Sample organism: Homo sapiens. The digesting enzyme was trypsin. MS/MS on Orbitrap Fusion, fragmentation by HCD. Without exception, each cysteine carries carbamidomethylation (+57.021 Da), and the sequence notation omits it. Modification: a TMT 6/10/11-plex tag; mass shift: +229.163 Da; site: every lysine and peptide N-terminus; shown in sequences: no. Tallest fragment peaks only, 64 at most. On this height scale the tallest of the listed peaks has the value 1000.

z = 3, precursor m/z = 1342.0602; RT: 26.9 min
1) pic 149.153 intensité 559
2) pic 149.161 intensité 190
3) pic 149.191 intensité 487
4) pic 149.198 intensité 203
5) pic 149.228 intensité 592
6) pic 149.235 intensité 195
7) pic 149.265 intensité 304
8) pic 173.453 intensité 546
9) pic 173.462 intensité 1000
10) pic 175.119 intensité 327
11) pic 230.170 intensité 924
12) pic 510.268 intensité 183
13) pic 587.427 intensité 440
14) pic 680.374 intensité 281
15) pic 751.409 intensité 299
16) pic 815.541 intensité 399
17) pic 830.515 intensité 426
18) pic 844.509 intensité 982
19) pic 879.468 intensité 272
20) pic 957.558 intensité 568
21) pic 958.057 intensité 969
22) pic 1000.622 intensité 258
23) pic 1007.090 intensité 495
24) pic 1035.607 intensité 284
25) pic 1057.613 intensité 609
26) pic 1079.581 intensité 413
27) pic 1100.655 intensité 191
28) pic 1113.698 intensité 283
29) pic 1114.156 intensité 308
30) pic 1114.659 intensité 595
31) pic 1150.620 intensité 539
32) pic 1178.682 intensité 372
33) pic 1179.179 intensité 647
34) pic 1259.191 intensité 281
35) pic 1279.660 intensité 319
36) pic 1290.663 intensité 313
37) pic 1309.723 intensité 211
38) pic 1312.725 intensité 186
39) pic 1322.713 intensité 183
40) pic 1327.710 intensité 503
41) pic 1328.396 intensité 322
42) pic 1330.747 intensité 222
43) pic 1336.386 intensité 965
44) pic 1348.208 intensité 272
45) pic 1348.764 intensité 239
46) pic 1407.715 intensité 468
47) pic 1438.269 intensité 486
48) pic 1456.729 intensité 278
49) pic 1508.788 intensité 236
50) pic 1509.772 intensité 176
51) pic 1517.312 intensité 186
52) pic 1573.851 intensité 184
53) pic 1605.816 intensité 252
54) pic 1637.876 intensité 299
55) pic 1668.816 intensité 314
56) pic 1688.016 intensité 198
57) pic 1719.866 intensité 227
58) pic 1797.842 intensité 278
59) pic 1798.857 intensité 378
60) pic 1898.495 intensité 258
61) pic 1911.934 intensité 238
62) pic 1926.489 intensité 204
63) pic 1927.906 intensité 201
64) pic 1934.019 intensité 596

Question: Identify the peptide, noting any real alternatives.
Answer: KVEGQLGCKPEVTIECTGAEASIQAGIYATR
Confidence: 0.99

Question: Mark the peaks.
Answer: b9++ (844.51), b11++ iso1 (958.06), precursor-NH3+++ (1336.39), whole tag (230.17), b15++ iso1 (1179.18), b13++ (1057.61), b14++ iso1 (1114.66), b11++ (957.56), y11 (1150.62), b12++ (1007.09), y14 (1407.72), b1 (587.43), y10 (1079.58), b3 (815.54), y17 iso1 (1798.86), b15++ (1178.68), y1 (175.12), y12 (1279.66), y16 (1668.82), b14++ (1114.16), y7 (751.41), b6 (1113.70), y6 (680.37), y17 (1797.84), y8 (879.47), b5 (1000.62), y15 (1508.79), b8 (1330.75), b9 (1688.02), b8-H2O (1312.73), y4 (510.27)

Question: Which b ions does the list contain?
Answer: b1, b3, b5, b6, b8, b9, b11, b12, b13, b14 and b15.

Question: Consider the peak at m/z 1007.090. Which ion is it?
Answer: Assignment for m/z 1007.090: b12++, i.e. the first 12 residues (KVEGQLGCKPEV), charge 2+.